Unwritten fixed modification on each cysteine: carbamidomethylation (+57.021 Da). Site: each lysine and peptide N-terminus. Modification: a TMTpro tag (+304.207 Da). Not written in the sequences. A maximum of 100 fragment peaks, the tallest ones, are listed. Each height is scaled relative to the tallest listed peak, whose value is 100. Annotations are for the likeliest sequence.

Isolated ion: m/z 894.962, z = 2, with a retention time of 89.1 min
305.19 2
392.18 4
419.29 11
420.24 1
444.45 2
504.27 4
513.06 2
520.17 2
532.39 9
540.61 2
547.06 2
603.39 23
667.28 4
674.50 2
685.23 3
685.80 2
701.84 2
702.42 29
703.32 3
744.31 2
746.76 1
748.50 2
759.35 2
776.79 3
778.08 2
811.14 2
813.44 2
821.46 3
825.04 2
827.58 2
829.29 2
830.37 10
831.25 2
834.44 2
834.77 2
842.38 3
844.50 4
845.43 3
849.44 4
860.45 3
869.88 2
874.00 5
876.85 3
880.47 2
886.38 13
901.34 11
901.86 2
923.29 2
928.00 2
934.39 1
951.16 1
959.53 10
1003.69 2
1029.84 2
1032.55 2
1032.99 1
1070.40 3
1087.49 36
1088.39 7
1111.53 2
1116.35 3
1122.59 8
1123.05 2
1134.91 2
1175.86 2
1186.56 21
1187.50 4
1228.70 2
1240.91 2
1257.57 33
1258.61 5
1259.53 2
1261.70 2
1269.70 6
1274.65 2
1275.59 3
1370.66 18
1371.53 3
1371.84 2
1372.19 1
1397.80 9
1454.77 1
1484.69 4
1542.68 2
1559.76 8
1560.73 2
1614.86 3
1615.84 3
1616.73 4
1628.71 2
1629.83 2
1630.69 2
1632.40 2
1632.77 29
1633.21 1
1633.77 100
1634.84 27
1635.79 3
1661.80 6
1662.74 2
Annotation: {"392.18": "y3+", "419.29": "b1+", "420.24": "b1+ 13C", "504.27": "a2+", "520.17": "y4+", "532.39": "b2+", "603.39": "b3+", "667.28": "y5+", "685.80": "y11++", "702.42": "b4+", "703.32": "b4+ 13C", "830.37": "y6+", "831.25": "y6+ 13C", "860.45": "a5+", "901.34": "y7+", "959.53": "b6+", "1070.40": "y8-NH3+", "1087.49": "y8+", "1088.39": "y8+ 13C", "1122.59": "b7+", "1186.56": "y9+", "1187.50": "y9+ 13C", "1257.57": "y10+", "1258.61": "y10+ 13C", "1269.70": "b8+", "1370.66": "y11+", "1371.53": "y11+ 13C", "1397.80": "b9+", "1454.77": "b10+", "1614.86": "b11+", "1615.84": "b11+ 13C"}
Plausible peptides:
1) NIAVWAYFQGCR (secure)
Elemental formula: C76[13C]7H122N20[15N]2O20S
Intensity explained: 47%
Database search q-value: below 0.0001
Protein match: FAD-binding protein (KY5_6674, A0A291QJE3)
Protein positions: 186-197
Taxon: Streptomyces formicae
Measured neutral mass: 1787.909 Da

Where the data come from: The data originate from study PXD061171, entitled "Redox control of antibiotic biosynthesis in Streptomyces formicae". Sample species: Streptomyces formicae. Experimental condition: material: whole-cell biomass; medium: SFM agar; time: 5 days growth. Proteins were proteolysed with trypsin. Run on Orbitrap Eclipse, fragmented with CID. The fragment scans are low resolution (about ±0.5 m/z).